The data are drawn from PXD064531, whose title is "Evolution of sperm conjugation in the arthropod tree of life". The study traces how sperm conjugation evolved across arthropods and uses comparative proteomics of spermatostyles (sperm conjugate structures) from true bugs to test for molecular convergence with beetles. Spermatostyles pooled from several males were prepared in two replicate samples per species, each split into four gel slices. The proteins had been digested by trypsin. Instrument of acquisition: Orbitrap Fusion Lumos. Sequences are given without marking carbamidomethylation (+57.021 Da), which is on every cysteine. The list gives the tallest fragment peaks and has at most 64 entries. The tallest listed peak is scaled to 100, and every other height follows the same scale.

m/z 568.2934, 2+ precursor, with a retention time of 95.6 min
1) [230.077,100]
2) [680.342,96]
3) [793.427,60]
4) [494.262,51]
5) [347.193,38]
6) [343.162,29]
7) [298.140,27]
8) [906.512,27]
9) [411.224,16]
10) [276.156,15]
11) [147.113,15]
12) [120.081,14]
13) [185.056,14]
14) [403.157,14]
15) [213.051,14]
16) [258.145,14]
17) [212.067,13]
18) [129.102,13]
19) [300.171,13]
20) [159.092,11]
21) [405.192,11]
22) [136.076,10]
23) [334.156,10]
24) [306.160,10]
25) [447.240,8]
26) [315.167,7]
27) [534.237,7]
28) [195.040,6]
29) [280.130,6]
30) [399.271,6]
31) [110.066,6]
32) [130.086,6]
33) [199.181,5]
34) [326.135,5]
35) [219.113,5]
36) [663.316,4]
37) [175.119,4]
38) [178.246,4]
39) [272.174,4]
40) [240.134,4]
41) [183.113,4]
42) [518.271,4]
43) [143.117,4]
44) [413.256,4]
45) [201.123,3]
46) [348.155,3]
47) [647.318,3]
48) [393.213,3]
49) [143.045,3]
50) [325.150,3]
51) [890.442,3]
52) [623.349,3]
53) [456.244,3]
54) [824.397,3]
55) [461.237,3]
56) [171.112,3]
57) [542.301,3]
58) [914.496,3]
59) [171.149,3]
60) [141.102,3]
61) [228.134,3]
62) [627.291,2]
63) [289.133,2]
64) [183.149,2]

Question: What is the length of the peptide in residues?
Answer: Number of residues: 9.

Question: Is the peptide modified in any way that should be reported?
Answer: None.

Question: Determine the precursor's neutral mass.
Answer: Multiplying (m/z − 1.00728) by 2 gives a neutral mass of 1134.572 Da.

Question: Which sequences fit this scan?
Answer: {"DNLLWFAEK": "99%"}

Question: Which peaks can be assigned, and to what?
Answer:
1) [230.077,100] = b2
2) [680.342,96] = y5
3) [793.427,60] = y6
4) [494.262,51] = y4
5) [347.193,38] = y3
6) [343.162,29] = b3
7) [298.140,27] = ?
8) [906.512,27] = y7
9) [411.224,16] = ?
10) [276.156,15] = y2
11) [147.113,15] = y1
12) [120.081,14] = immonium F
13) [185.056,14] = ?
14) [403.157,14] = ?
15) [213.051,14] = b2-NH3
16) [258.145,14] = y2-H2O
17) [212.067,13] = b2-H2O
18) [129.102,13] = y1-H2O
19) [300.171,13] = int LW
20) [159.092,11] = immonium W
21) [405.192,11] = int WFA
22) [136.076,10] = ?
23) [334.156,10] = int WF
24) [306.160,10] = int WF-CO
25) [447.240,8] = int LWF
26) [315.167,7] = a3
27) [534.237,7] = int WFAE
28) [195.040,6] = ?
29) [280.130,6] = ?
30) [399.271,6] = ?
31) [110.066,6] = ?
32) [130.086,6] = y1-NH3
33) [199.181,5] = ?
34) [326.135,5] = b3-NH3
35) [219.113,5] = int FA
36) [663.316,4] = y5-NH3
37) [175.119,4] = ?
38) [178.246,4] = ?
39) [272.174,4] = ?
40) [240.134,4] = ?
41) [183.113,4] = ?
42) [518.271,4] = ?
43) [143.117,4] = ?
44) [413.256,4] = int LLW
45) [201.123,3] = ?
46) [348.155,3] = int FAE
47) [647.318,3] = ?
48) [393.213,3] = ?
49) [143.045,3] = ?
50) [325.150,3] = b3-H2O
51) [890.442,3] = ?
52) [623.349,3] = ?
53) [456.244,3] = b4
54) [824.397,3] = ?
55) [461.237,3] = ?
56) [171.112,3] = ?
57) [542.301,3] = ?
58) [914.496,3] = ?
59) [171.149,3] = ?
60) [141.102,3] = ?
61) [228.134,3] = int NL
62) [627.291,2] = ?
63) [289.133,2] = ?
64) [183.149,2] = ?

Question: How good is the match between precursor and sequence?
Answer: Calculation gives m/z 568.2928, hence an error of +1.1 ppm.